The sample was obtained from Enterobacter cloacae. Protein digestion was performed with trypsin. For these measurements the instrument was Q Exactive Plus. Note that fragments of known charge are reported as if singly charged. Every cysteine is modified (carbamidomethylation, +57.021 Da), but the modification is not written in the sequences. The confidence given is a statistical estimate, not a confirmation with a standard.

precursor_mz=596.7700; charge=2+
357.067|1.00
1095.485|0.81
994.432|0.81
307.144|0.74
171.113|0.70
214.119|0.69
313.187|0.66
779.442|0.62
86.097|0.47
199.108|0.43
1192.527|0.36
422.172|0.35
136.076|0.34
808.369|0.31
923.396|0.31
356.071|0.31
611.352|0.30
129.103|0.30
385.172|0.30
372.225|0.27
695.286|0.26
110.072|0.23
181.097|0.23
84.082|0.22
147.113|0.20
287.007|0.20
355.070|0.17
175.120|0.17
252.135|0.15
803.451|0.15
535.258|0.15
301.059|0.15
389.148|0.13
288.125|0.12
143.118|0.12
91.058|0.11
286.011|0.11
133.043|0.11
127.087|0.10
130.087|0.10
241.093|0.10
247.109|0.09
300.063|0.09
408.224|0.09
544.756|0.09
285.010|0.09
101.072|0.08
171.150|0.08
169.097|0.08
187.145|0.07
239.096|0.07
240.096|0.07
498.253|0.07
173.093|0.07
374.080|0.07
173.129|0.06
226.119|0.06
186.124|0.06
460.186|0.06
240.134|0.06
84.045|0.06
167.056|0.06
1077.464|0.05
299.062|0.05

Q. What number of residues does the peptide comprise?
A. Its length is 10 residues.

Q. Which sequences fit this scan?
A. PTADLCIDCK (confidence 99%)

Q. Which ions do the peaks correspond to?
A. 84.082 is imm. K-NH3 | 86.097 is imm. L/I | 129.103 is y1-H2O | 130.087 is y1-NH3 | 133.043 is imm. C(cam) | 147.113 is y1 | 171.113 is a2 | 173.093 is int TA | 181.097 is b2-H2O | 199.108 is b2 | 252.135 is b3-H2O | 307.144 is y2 | 385.172 is b4 | 389.148 is int DLC | 422.172 is y3 | 460.186 is int ADLC | 498.253 is b5 | 535.258 is y4 | 695.286 is y5 | 808.369 is y6 | 923.396 is y7 | 994.432 is y8 | 1077.464 is y9-H2O | 1095.485 is y9 | 1192.527 is parent

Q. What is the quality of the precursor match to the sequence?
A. That is an error of -0.8 ppm, since the calculated m/z is 596.7705.

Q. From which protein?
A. RNA polymerase-binding transcription factor DksA (dksA, A0A330GBY9), residues 130 to 139.